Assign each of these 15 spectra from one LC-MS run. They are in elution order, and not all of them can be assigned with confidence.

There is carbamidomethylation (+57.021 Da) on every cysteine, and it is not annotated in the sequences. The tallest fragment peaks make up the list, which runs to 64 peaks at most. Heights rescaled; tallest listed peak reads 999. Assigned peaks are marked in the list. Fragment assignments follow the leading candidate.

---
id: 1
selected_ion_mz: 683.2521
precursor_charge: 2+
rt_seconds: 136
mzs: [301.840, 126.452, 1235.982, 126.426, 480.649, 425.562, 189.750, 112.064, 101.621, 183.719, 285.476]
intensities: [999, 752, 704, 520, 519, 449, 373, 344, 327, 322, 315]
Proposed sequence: none found

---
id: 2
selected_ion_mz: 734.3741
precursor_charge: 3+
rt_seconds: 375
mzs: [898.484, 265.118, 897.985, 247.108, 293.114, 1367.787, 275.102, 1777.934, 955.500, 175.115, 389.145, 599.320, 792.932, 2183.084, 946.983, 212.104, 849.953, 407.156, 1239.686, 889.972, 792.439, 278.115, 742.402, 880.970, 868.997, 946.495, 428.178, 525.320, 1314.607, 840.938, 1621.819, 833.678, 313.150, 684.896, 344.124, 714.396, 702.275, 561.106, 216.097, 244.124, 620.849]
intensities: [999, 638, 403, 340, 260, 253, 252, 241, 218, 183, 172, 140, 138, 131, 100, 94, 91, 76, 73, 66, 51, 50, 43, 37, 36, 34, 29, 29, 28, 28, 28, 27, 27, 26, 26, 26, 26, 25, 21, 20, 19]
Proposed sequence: not identified

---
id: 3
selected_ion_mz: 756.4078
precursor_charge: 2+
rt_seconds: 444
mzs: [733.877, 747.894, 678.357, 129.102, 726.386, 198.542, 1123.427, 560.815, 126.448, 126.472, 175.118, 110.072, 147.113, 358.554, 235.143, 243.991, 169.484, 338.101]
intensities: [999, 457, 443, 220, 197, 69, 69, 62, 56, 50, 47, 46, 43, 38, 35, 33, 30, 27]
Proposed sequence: unidentified

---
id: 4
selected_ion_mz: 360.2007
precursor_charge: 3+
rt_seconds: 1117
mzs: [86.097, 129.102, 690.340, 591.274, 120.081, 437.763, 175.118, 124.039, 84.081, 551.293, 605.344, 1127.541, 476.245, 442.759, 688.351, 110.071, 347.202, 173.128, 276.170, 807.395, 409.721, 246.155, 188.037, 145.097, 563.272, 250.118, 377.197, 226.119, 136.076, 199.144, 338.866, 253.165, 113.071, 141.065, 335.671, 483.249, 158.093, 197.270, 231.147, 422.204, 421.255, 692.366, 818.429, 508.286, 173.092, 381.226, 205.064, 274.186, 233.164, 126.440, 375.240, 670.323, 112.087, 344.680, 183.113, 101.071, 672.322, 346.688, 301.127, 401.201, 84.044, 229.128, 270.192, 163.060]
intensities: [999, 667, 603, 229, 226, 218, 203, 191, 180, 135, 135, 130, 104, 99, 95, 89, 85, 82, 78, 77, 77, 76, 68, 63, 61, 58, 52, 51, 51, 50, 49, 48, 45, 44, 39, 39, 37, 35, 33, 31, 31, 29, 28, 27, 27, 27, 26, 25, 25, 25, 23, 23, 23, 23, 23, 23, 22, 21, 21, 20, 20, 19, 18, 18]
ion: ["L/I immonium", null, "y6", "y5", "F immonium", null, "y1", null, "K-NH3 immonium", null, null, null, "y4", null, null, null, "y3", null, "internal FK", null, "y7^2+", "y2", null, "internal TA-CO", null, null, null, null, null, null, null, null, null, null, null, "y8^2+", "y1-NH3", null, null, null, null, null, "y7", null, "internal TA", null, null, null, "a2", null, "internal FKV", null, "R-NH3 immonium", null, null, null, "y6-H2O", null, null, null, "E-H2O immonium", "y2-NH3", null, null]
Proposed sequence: LFKVDETAR (99%)
Error: -1.5 ppm | Explained intensity: 51% | Order not shown by the fragments: none

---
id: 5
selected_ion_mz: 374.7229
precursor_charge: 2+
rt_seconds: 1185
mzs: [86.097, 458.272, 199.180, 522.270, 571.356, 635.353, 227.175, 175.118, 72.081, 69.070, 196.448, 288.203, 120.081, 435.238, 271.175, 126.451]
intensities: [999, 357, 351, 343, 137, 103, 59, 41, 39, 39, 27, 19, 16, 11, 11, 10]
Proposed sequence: no confident match

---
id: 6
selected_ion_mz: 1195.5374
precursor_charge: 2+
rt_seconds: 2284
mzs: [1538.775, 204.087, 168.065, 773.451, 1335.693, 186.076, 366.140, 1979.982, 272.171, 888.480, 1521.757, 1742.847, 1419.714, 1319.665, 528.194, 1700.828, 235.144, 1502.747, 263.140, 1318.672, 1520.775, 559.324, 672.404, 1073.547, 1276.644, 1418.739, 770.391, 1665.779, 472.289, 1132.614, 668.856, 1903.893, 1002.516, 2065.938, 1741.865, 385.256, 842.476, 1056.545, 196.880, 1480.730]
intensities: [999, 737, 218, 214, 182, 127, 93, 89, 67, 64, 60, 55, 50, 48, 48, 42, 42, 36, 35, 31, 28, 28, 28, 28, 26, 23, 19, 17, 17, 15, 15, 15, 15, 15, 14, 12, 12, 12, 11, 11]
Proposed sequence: unidentified

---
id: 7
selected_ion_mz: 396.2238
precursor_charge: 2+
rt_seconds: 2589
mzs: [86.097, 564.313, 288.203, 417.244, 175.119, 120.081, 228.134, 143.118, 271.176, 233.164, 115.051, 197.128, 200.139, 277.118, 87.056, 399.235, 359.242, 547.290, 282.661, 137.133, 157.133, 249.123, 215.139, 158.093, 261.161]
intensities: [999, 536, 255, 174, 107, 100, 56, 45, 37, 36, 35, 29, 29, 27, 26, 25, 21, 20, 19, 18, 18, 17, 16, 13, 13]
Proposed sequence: no reliable match

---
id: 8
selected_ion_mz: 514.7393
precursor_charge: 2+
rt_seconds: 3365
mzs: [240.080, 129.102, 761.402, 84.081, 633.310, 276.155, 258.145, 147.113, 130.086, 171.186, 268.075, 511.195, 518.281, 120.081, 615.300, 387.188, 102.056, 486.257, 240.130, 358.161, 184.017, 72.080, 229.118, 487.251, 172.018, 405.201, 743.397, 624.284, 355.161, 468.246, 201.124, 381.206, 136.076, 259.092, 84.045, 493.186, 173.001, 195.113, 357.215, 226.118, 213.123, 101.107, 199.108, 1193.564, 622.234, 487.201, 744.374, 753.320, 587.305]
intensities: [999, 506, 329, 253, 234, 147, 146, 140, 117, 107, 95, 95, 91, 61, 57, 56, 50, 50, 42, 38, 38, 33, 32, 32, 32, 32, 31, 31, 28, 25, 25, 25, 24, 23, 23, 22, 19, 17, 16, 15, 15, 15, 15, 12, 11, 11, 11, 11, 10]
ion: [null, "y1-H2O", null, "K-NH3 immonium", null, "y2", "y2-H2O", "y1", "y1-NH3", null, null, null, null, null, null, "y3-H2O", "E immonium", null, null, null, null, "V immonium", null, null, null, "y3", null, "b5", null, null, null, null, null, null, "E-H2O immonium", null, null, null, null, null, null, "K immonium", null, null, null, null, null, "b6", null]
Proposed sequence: [+42.0106]-M[+15.9949]VHTPEEK (40%); or something else (60%)

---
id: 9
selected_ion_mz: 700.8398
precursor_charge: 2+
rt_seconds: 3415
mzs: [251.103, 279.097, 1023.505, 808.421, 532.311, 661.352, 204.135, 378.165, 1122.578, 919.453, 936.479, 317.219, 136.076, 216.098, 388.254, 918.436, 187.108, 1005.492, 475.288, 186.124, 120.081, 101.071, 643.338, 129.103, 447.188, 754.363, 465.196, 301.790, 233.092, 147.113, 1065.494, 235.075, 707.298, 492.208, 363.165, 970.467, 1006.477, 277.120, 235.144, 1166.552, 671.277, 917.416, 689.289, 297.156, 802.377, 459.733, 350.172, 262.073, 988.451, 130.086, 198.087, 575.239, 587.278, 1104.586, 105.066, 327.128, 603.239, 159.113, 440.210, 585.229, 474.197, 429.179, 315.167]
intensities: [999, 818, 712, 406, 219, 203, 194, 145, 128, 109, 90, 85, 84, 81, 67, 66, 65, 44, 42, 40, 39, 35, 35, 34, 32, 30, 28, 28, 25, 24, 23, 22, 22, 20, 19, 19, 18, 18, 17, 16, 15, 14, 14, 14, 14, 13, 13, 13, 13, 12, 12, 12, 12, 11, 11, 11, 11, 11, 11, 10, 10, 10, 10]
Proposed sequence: no confident match

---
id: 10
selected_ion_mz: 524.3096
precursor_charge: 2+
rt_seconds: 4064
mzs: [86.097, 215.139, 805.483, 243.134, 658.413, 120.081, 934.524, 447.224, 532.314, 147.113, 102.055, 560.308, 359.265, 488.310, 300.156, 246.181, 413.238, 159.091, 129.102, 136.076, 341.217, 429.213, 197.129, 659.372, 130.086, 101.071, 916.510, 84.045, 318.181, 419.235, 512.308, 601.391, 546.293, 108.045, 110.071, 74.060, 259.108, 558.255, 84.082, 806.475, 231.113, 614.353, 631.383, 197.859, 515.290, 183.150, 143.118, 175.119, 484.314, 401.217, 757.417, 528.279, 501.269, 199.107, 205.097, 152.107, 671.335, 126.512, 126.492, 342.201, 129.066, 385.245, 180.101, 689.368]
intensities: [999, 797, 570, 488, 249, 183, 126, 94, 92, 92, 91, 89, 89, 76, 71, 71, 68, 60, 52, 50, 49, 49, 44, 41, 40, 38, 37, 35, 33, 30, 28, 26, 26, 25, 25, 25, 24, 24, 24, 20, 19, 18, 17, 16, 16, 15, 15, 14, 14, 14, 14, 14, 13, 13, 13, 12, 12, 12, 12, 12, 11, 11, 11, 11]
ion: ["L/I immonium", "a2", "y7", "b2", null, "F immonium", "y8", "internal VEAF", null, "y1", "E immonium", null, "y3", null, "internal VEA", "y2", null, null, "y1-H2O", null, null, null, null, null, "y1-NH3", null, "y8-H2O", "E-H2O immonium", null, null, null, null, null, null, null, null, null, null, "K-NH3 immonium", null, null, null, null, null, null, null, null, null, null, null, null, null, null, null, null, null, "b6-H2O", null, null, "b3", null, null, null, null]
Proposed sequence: IEVEAFLVK (80%); or something else (20%)

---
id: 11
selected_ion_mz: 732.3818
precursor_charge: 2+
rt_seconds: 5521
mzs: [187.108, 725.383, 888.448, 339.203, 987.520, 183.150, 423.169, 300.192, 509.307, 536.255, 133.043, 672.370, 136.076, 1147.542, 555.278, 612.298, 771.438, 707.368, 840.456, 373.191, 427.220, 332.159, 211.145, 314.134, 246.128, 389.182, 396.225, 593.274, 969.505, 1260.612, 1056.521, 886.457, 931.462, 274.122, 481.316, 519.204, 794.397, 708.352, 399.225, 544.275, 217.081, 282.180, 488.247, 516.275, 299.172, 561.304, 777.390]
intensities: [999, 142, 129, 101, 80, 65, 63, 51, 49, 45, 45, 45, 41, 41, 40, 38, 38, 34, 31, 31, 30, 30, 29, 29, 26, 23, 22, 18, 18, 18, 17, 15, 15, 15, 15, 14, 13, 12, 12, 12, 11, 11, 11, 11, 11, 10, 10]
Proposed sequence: no peptide assigned

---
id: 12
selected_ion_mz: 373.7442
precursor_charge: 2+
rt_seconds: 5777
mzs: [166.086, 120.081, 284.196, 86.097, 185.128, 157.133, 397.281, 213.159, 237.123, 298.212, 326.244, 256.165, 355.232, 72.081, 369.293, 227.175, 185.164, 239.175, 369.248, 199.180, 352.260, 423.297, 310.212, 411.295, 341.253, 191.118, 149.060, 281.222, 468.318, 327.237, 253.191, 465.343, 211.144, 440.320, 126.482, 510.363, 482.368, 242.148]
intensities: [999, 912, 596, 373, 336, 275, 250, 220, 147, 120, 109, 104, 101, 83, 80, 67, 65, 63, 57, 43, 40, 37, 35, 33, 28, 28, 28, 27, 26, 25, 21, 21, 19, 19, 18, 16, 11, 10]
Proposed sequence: not identified

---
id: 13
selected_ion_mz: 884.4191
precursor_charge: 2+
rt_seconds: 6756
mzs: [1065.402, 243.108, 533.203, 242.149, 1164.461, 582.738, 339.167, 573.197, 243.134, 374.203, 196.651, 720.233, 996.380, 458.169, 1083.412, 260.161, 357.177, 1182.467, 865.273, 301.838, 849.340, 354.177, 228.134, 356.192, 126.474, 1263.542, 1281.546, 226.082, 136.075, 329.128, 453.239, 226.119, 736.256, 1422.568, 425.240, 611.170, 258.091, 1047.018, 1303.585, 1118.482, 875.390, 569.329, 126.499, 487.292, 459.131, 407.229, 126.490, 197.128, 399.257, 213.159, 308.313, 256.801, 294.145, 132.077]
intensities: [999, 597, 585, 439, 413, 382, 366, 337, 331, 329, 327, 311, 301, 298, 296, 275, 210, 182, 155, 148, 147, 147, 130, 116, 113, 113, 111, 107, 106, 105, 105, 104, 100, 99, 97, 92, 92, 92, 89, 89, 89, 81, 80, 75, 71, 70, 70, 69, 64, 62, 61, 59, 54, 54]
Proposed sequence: unknown

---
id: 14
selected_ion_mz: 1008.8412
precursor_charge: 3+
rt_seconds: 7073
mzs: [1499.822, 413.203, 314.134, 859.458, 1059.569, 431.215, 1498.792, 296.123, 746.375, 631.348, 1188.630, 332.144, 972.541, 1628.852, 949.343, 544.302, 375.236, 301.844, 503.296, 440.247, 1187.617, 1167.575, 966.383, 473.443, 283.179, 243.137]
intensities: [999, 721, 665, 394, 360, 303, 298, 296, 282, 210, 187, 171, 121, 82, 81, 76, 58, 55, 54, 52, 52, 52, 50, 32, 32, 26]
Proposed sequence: no reliable match

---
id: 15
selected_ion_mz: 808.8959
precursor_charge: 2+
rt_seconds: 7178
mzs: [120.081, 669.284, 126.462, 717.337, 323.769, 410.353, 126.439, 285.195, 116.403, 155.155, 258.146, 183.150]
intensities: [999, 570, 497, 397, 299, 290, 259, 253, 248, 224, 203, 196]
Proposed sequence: unidentified

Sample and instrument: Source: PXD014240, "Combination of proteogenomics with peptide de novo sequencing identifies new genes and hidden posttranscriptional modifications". The sample comes from Sordaria macrospora. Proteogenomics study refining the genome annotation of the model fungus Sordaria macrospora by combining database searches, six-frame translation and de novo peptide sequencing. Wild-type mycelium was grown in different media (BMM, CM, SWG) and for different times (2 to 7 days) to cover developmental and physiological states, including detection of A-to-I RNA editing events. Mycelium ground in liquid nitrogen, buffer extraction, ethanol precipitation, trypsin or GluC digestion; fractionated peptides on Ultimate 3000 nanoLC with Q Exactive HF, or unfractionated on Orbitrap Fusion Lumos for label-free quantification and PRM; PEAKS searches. The protease here was trypsin.